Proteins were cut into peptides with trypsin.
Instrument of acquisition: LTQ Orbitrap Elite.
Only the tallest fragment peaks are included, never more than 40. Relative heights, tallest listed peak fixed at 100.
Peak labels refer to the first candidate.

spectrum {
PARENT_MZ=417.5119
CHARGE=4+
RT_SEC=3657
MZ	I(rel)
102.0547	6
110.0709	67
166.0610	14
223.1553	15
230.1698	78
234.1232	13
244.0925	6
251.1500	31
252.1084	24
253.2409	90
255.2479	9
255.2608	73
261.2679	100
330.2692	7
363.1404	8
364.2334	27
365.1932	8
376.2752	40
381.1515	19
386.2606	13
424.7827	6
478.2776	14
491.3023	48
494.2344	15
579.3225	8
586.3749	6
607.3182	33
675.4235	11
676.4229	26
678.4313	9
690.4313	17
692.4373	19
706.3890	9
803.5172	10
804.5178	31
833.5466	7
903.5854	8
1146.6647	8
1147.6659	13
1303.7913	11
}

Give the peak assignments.
y1 376.2752; y2 491.3023; y3^2+ 424.7827; y7 1303.7913; b3 364.2334; b4 478.2776; b5 607.3182; b6 706.3890; y6-H2O^2+ 586.3749; a5 579.3225; int HNE-H2O 363.1404; int LHN 365.1932; int HNE 381.1515; int LHNE 494.2344; immonium E 102.0547; immonium H 110.0709; whole tag 230.1698

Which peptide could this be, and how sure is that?
ILHNEVLK(tmt)DK(tmt)
Estimated confidence: good, 95%

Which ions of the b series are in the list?
b3, b4, b5 and b6.

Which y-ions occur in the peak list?
y1, y2, y3 and y7.

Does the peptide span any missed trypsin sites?
Yes; the enzyme missed 1, after K8.

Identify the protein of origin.
WSC domain-containing protein (MGAL_10B078032, A0A8B6CJD5), residues 359 to 368 (shared; other genes: 2).